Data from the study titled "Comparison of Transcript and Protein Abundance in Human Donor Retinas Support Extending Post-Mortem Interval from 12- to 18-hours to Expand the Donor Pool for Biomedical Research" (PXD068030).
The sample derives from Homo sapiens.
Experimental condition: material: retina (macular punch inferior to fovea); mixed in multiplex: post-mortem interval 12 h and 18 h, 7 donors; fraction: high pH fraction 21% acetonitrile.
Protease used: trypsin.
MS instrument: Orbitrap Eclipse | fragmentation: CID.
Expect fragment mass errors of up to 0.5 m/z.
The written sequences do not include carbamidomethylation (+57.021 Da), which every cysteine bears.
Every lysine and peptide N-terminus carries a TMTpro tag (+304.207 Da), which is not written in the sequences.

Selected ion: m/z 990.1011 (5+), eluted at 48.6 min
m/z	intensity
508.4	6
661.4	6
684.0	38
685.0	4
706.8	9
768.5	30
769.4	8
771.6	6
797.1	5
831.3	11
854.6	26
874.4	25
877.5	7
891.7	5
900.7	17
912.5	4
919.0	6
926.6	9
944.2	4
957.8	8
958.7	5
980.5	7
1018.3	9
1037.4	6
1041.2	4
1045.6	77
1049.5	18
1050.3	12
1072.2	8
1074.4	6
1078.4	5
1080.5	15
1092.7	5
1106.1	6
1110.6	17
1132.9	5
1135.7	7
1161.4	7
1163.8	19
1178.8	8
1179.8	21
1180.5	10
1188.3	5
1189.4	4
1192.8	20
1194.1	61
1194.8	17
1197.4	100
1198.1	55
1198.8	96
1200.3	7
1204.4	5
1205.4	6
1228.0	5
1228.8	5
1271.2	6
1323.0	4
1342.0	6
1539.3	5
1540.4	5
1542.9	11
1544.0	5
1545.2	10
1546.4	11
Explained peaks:
y_24^3 1194.1
b_7^2 684.0
y_4 768.5
b_10^2 854.6
y_15^3 874.4
b_16^2 1163.8
b_21^3 1049.5
y_10^2 900.7
y_21^3 1080.5
y_20-H2O^2 1546.4
y_19^3 1018.3
y_7^2 706.8
b_24^3 1178.8
y_4 iso1 769.4
b_5 877.5
y_6 980.5
b_11^2 919.0
b_3 661.4
y_2 508.4
y_8^2 771.6
b_15^2 1106.1
b_9^2 797.1
b_17^2 1228.0
Ranking:
1. NLESEGKPEDEGSTEDEGKSDEEEKPDMEGK with an M+1 precursor	90%
Molecular formula: C176[13C]35H339N41[15N]10O80S
Matched intensity: 36%
Cleavages seen: 16 of 30
Precursor neutral mass: 4945.469 Da (M+1 peak)